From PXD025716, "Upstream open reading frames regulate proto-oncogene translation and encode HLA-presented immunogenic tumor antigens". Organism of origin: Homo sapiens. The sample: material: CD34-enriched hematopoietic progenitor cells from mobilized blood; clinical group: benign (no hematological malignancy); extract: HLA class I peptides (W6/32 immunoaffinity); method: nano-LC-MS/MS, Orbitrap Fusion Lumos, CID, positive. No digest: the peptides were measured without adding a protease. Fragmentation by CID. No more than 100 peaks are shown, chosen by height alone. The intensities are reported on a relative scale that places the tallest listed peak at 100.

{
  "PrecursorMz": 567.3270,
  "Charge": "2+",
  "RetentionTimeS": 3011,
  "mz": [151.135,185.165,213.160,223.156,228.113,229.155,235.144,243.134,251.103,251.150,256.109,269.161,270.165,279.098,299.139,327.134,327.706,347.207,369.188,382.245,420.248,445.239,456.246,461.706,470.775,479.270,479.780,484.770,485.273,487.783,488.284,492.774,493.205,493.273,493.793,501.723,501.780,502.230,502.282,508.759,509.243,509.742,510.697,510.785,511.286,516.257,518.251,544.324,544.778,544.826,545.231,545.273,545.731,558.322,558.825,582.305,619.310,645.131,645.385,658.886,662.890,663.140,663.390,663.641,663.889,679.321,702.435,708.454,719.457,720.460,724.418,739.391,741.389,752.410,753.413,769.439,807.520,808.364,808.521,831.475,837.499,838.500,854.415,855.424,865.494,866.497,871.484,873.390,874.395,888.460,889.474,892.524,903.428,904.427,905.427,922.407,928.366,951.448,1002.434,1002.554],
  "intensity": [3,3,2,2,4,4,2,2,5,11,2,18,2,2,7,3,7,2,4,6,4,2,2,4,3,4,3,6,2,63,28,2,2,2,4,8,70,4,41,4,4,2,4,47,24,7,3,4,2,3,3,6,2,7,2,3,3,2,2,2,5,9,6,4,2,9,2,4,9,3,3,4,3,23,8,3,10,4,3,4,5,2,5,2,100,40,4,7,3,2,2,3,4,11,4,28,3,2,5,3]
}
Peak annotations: y2+ +HL = 269.161, y3+ +L = 382.245, y6+ +RAV = 708.454, y7+ +V = 807.520, b2+ +YY = 327.134, b4+ +VR = 582.305, b6+ +AV = 752.410, b7+ +L = 865.494, b8+ +H = 1002.554, b8++ = 501.780, y2-H2O+ = 251.150, b8-H2O++ = 492.774, a2+ = 299.139, a6+ = 724.418, a7+ = 837.499, p-H2O++ = 558.322, y2+ iso1 = 270.165, b8-H2O++ iso1 = 493.273, b8++ iso1 = 502.282, p-H2O++ iso1 = 558.825, b6+ iso1 = 753.413, y7+ iso1 = 808.521, a7+ iso1 = 838.500, b7+ iso1 = 866.497
Potential peptides:
* YYVRAVLHL | very high
Monoisotopic mass: 1132.6393 Da; Matched intensity: 45%; Cleavages seen: 6 of 8; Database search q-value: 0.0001
Likely also present: VYGIRLEHF (2+), giving y4+ = 545.273, b6+ = 702.435, b7+ = 831.475, y7+ = 871.484